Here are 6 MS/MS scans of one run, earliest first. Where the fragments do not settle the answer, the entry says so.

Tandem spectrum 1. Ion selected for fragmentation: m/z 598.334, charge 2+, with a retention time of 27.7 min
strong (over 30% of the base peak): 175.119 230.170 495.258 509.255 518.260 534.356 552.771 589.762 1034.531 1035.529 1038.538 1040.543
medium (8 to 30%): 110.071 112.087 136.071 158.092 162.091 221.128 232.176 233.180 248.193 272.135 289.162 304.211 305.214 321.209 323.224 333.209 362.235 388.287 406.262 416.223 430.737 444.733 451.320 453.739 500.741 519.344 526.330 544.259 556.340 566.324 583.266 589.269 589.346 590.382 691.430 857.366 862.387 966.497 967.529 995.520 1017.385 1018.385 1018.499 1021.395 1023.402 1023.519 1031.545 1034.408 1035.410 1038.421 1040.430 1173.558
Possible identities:
  (tmtpro)-TIATSQ(deam)NR, fairly high, 85%
  something else, very low, 15%
Modifications: a TMTpro tag on the N-terminus and deamidation on Q6; Calculated mass: 1194.6529 Da; Protein: Prohibitin-2 (PHB2, Q99623); Order not fixed by the main ion series: S5-Q6
Peak assignments: [(112.087, "immonium R-NH3"), (158.092, "y1-NH3"), (175.119, "y1"), (272.135, "y2-NH3"), (289.162, "y2"), (305.214, "whole tag"), (406.262, "b1"), (519.344, "b2"), (590.382, "b3"), (691.430, "b4")]

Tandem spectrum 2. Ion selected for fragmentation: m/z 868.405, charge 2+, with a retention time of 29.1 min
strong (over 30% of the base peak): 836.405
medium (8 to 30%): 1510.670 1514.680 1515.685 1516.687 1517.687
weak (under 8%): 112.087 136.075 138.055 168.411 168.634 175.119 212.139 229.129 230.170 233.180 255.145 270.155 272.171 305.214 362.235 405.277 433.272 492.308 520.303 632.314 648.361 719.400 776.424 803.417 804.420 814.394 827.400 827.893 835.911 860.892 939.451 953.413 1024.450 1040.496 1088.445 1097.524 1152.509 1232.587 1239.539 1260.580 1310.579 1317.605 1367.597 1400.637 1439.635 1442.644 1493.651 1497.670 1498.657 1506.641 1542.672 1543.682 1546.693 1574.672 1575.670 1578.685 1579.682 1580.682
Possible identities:
  (tmtpro)-GASQAGM(diox)TGYGM(ox)PR, low, 40%
  something else, low, 60%
Peak assignments: [(112.087, "immonium R-NH3"), (136.075, "immonium Y"), (175.119, "y1"), (255.145, "y2-NH3"), (272.171, "y2"), (305.214, "whole tag"), (362.235, "b1"), (405.277, "a2"), (433.272, "b2"), (492.308, "a3"), (520.303, "b3"), (632.314, "y6-CH4SO"), (648.361, "b4"), (719.400, "b5"), (776.424, "b6"), (836.405, "precursor-CH4SO++"), (939.451, "b7"), (953.413, "y9-CH4SO"), (1024.450, "y10-CH4SO"), (1040.496, "b8"), (1088.445, "y10"), (1097.524, "b9"), (1152.509, "y11-CH4SO"), (1232.587, "a10"), (1239.539, "y12-CH4SO"), (1260.580, "b10"), (1310.579, "y13-CH4SO"), (1317.605, "b11"), (1400.637, "b12-CH4SO"), (1543.682, "b13-H2O")]

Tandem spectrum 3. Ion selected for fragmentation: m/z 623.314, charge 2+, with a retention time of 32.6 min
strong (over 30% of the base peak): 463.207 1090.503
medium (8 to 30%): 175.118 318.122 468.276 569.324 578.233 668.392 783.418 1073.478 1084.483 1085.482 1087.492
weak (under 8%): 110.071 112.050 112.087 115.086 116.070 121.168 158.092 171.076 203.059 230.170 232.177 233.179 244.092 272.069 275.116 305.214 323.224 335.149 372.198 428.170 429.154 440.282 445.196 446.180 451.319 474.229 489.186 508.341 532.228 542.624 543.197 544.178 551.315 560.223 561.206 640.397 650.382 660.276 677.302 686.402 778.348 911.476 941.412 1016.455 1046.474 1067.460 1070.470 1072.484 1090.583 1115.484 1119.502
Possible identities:
  (tmtpro)-YTVN(deam)QC(cam)R, high, 99%
Modifications: a TMTpro tag on the N-terminus, deamidation on N4 and carbamidomethylation on C6; Calculated mass: 1244.6144 Da; Protein: Ceruloplasmin (CP, P00450); Order not fixed by the main ion series: none
Peak assignments: [(112.087, "immonium R-NH3"), (158.092, "y1-NH3"), (175.118, "y1"), (244.092, "int(N(deam)Q)"), (305.214, "whole tag"), (318.122, "y2-NH3"), (335.149, "y2"), (440.282, "a1"), (445.196, "y3-H2O"), (446.180, "y3-NH3"), (463.207, "y3"), (468.276, "b1"), (551.315, "b2-H2O"), (560.223, "y4-H2O"), (561.206, "y4-NH3"), (569.324, "b2"), (578.233, "y4"), (640.397, "a3"), (650.382, "b3-H2O"), (660.276, "y5-NH3"), (668.392, "b3"), (677.302, "y5"), (778.348, "y6"), (783.418, "b4"), (911.476, "b5")]

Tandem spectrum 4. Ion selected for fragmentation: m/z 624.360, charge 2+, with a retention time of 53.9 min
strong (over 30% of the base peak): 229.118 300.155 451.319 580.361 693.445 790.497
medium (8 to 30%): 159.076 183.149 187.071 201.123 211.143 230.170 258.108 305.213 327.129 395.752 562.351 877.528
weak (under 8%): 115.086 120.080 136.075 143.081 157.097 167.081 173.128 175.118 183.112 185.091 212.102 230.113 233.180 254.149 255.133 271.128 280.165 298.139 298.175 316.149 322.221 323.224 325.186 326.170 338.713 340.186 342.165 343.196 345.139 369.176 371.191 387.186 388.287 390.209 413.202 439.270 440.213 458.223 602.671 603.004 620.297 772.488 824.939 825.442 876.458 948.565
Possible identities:
  IDAASPLEK(tmtpro), high, 99%
Modifications: a TMTpro tag on K9; Calculated mass: 1246.7094 Da; Order not fixed by the main ion series: I1-D2
Peak assignments: [(115.086, "int(AA-CO)"), (143.081, "int(AA)"), (157.097, "int(SP-CO)"), (159.076, "int(AS)"), (167.081, "int(SP-H2O)"), (183.149, "int(PL-CO)"), (185.091, "int(SP)"), (187.071, "int(DA)"), (201.123, "a2"), (211.143, "int(PL)"), (212.102, "int(AAS-H2O)"), (229.118, "b2"), (230.113, "int(AAS)"), (258.108, "int(DAA)"), (280.165, "int(SPL-H2O)"), (298.175, "int(SPL)"), (300.155, "b3"), (305.213, "whole tag"), (340.186, "int(PLE)"), (343.196, "a4"), (345.139, "int(DAAS)"), (371.191, "b4"), (395.752, "y4++"), (439.270, "y5++"), (440.213, "b5-H2O"), (451.319, "y1"), (458.223, "b5"), (562.351, "y2-H2O"), (580.361, "y2"), (693.445, "y3"), (772.488, "y4-H2O"), (790.497, "y4"), (877.528, "y5"), (948.565, "y6")]

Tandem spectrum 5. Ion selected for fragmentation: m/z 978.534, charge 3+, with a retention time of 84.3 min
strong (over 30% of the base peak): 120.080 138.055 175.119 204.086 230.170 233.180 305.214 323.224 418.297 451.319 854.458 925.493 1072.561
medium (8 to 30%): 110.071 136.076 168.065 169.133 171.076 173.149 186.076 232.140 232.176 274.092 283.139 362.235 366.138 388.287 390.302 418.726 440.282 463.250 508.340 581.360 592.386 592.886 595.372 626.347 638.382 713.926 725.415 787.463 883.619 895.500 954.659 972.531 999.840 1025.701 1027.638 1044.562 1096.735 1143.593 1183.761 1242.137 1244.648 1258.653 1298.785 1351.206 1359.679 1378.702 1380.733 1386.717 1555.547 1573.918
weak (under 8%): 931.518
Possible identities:
  (tmtpro)-LYGSEAFATDFQDSAAAK(tmtpro)K(tmtpro) via the M+1 peak, high, 99%
Modifications: a TMTpro tag on the N-terminus, a TMTpro tag on K18 and a TMTpro tag on K19; Calculated mass: 2931.5800 Da; Protein: Alpha-1-antichymotrypsin (SERPINA3, P01011); Order not fixed by the main ion series: none
Peak assignments: [(120.080, "immonium F"), (136.076, "immonium Y"), (305.214, "whole tag"), (390.302, "a1"), (418.297, "b1"), (451.319, "y1"), (581.360, "b2"), (592.386, "y6++"), (592.886, "y6++ isotope"), (638.382, "b3"), (713.926, "y8++"), (725.415, "b4"), (787.463, "y9++"), (854.458, "b5"), (883.619, "y2"), (895.500, "y11++"), (925.493, "b6"), (954.659, "y3"), (972.531, "precursor-NH3+++"), (1025.701, "y4"), (1044.562, "a7"), (1072.561, "b7"), (1096.735, "y5"), (1143.593, "b8"), (1183.761, "y6"), (1244.648, "b9"), (1298.785, "y7"), (1359.679, "b10"), (1573.918, "y9")]

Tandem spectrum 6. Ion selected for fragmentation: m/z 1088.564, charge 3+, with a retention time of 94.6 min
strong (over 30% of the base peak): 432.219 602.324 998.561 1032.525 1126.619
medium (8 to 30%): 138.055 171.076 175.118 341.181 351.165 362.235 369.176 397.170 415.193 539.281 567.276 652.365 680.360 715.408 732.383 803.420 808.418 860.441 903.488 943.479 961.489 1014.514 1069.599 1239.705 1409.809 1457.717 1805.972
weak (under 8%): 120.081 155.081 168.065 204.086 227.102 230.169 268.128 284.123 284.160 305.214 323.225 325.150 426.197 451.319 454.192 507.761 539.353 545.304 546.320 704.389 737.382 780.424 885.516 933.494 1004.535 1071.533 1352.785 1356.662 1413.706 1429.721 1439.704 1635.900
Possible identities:
  (tmtpro)-FISGSM(ox)AGATAQ(deam)TFIYPMEVMK(tmtpro)TR via the M+1 peak, low, 40%
  (tmtpro)-GK(tmtpro)GM(ox)GDHAFHTNARDALNVSQAWR, very low, 20%
  something else, low, 40%
Peak assignments under the best match: [(120.081, "immonium F"), (175.118, "y1"), (305.214, "whole tag"), (943.479, "b6"), (1014.514, "b7"), (1071.533, "b8")]

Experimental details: The sample analysed here came from Homo sapiens. The protein sample was treated with trypsin for digestion. Note that the data were acquired on Orbitrap Exploris 480 with HCD fragmentation.